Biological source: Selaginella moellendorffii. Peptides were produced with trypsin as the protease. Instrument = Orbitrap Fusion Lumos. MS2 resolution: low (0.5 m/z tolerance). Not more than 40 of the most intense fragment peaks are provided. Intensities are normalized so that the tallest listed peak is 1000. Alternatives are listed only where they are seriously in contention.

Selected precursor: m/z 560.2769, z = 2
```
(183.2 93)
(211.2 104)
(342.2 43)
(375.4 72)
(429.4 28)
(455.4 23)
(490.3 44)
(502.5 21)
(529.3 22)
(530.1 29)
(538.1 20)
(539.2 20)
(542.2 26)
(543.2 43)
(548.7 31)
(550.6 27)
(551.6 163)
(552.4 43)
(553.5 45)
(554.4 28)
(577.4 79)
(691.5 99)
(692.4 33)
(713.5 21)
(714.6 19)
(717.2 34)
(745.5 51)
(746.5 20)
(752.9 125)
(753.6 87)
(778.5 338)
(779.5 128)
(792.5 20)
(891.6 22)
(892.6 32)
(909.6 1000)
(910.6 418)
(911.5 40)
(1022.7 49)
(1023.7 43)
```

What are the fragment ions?
a2 (183.2); b2 (211.2); b3 (342.2); y3 (375.4); b4 (429.4); y8^2 (455.4); y4 (490.3); b5 (543.2); precursor-H2O^2 (551.6); y5 (577.4); y6 (691.5); y6 13C (692.4); b7 (745.5); b7 13C (746.5); y7 (778.5); y7 13C (779.5); y8-H2O (891.6); y8-NH3 (892.6); y8 (909.6); y8 13C (910.6); y9 (1022.7)

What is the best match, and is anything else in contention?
{"PIMSNSDLSR": 0.99}

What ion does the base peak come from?
m/z 909.6 represents y8, namely the last 8 residues (MSNSDLSR), charge 1+.

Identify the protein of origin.
Large ribosomal subunit protein uL4 C-terminal domain-containing protein (SELMODRAFT_144235, D8R5D6), residues 287 to 296; it is shared, with other genes numbering 1.